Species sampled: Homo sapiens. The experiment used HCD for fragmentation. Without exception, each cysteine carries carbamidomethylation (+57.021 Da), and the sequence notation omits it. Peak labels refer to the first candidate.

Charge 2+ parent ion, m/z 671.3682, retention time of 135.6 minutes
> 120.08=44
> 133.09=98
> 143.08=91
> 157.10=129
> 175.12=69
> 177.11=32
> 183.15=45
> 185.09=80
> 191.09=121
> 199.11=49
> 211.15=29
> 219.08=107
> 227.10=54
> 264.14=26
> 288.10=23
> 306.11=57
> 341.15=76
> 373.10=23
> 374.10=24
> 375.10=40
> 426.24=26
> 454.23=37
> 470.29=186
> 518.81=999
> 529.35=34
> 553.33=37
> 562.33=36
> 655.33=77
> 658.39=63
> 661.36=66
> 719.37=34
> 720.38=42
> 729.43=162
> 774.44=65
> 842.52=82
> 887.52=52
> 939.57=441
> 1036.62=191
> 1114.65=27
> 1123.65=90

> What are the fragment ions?
- 175.12: y1
- 529.35: y4
- 658.39: y5
- 729.43: y6
- 842.52: y7
- 939.57: y8
- 470.29: y8(2+)
- 1036.62: y9
- 518.81: y9(2+)
- 1123.65: y10
- 562.33: y10(2+)
- 219.08: b2
- 306.11: b3
- 553.33: y10-H2O(2+)
- 288.10: b3-H2O
- 191.09: a2
- 157.10: int(SP-CO)
- 183.15: int(PI-CO)
- 185.09: int(SP)
- 211.15: int(PI)

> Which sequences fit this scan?
SMSPPIAEQIIR
Confidence in the match: 0.99
Also possible: none close

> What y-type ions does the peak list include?
y1, y4, y5, y6, y7, y8, y9 and y10.

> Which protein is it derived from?
Serine palmitoyltransferase 3 (SPTLC3, Q9NUV7), residues 402 to 413.

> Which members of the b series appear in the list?
b2 and b3.